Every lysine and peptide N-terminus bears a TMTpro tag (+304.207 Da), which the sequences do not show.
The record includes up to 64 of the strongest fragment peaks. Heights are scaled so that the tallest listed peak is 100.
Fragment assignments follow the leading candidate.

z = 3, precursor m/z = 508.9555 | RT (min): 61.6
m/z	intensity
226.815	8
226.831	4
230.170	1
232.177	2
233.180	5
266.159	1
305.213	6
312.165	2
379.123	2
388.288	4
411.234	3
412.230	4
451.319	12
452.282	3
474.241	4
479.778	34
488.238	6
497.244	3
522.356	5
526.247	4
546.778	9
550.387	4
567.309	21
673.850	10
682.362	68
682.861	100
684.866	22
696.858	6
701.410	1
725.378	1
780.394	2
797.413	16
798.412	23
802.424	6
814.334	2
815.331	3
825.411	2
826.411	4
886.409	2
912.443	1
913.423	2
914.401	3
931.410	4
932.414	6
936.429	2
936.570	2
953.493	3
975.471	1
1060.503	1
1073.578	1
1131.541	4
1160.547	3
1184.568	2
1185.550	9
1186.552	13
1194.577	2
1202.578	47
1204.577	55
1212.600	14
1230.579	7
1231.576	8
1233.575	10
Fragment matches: 451.319 (y1) | 550.387 (y2) | 701.410 (y3) | 479.778 (y6++) | 1073.578 (y7) | 452.282 (b1) | 567.309 (b2) | 725.378 (b4) | 975.471 (b6) | 305.213 (intact tag)
Proposed sequence: FDGTVEVK with a sodium ion in place of a proton (+21.982 Da) (unlocalised)
Reliability: 40%

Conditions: Proteolysis was carried out with trypsin. The instrument in this experiment was Orbitrap Fusion Lumos.